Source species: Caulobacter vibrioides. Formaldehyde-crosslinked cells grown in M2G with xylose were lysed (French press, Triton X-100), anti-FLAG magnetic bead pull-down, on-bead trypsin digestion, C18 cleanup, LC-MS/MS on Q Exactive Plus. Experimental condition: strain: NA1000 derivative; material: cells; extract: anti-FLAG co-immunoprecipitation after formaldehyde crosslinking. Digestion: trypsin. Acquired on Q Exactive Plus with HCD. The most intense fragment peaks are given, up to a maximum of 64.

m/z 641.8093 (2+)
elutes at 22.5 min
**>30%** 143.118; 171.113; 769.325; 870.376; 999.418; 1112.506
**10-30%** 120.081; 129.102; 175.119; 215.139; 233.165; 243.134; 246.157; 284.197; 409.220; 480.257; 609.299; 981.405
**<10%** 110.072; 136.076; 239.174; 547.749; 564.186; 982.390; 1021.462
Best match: AVLETC(+57.02)EAYAR
Conf.: 99%
PTMs: carbamidomethylation on C6
Chemical formula: C54H87N15O19S
Calculated monoisotopic mass: 1281.6023 Da
Precursor mass error: +1.3 ppm
Matched intensity: 90%
Cleavages seen: 9 of 10
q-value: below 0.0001
Taxon: Caulobacter vibrioides
Order not shown by the fragments: A1-V2
Fragment assignments:
143.118	a2
870.376	y7
171.113	b2
999.418	y8
1112.506	y9
769.325	y6
243.134	int(LE)
215.139	int(LE-CO)
175.119	y1
609.299	y5
284.197	b3
480.257	y4
981.405	y8-H2O
409.220	y3
246.157	y2
982.390	y8-NH3
136.076	imm. Y
547.749	y9-H2O²⁺